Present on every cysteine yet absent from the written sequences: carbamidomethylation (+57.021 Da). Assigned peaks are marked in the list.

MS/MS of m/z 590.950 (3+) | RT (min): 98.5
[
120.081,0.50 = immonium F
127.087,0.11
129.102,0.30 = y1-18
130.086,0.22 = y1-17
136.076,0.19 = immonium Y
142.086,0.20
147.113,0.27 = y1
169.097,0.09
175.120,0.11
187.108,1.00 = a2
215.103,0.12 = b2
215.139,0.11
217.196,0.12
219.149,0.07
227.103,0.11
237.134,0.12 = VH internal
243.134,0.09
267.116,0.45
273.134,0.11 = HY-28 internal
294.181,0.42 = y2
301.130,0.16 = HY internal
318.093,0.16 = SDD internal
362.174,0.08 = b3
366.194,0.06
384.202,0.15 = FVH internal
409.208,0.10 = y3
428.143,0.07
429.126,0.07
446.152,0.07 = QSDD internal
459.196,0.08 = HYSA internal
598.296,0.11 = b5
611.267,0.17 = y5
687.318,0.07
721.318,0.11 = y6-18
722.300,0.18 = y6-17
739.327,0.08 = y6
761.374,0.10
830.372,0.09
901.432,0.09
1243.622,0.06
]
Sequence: DVFVHYSAIQSDDFK
Confidence: 99%
Could also be: none close
Modified residues: none
Monoisotopic mass: 1769.8261 Da
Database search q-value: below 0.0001
Source protein: Cold shock protein (cspA, B4EVI7)
Location: 29-43
Organism: Proteus mirabilis
Measured neutral mass: 1769.828 Da
Order not shown by the fragments: D1-V2, V4-H5, Y6-I9, S11-D12

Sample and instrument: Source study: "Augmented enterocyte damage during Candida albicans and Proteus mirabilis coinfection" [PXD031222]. The study's record names Candida albicans and Proteus mirabilis HI4320. Sample conditions: strain: HI4320; medium: KBM cell culture medium; treatment: none (unconditioned medium); time: 5 h. Peptides were generated by digestion with trypsin. The spectra were recorded on Q Exactive HF.